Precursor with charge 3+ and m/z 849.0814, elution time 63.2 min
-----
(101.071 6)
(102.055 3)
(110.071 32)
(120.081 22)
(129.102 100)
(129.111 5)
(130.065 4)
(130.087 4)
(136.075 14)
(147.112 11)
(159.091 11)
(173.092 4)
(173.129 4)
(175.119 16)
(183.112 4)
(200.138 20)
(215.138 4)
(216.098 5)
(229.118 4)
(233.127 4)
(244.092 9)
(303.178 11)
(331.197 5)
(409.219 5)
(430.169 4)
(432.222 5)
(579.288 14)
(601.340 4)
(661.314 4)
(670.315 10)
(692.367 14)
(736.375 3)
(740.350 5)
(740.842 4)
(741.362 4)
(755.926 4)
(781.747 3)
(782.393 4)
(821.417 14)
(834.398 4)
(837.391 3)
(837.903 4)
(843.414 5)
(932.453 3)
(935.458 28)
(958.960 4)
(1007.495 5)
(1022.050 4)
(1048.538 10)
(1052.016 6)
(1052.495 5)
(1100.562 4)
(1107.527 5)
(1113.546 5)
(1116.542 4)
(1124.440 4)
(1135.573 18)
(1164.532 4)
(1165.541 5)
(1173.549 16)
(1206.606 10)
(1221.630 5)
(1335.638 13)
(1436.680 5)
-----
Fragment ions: y1 (175.119), y2 (303.178), y3 (432.222), y4 (579.288), y5 (692.367), y6 (821.417), y7 (935.458), y8 (1048.538), y9 (1135.573), y10 (1206.606), y11 (1335.638), y12 (1436.680), y14^2 (837.903), y16^2 (958.960), y17^2 (1052.016), y18^2 (1116.542), y19^2 (1173.549), b2 (200.138), b11^2 (670.315), y18-18^2 (1107.527), y19-18^2 (1164.532), b2-17 (183.112), b11-18^2 (661.314), b13-18^2 (740.350), b13-17^2 (740.842), parent-17^3 (843.414), internal NE-28 (216.098), internal NE (244.092), internal NEW (430.169), imm. Q (101.071), imm. E (102.055), imm. H (110.071), imm. F (120.081), imm. W (159.091)
Call: AKNEWLETHTEASINELFEQR (confidence 0.99)
Chemical formula: C111H169N31O38; Monoisotopic mass: 2544.2245 Da; Precursor error: -0.8 ppm; Intensity explained: 59%; Protein's organism: Homo sapiens; Neutral mass: 2544.222 Da

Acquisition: Sample species: Homo sapiens. Sample details: material: ejaculated spermatozoa. The digest was prepared with trypsin. Frag. method: HCD.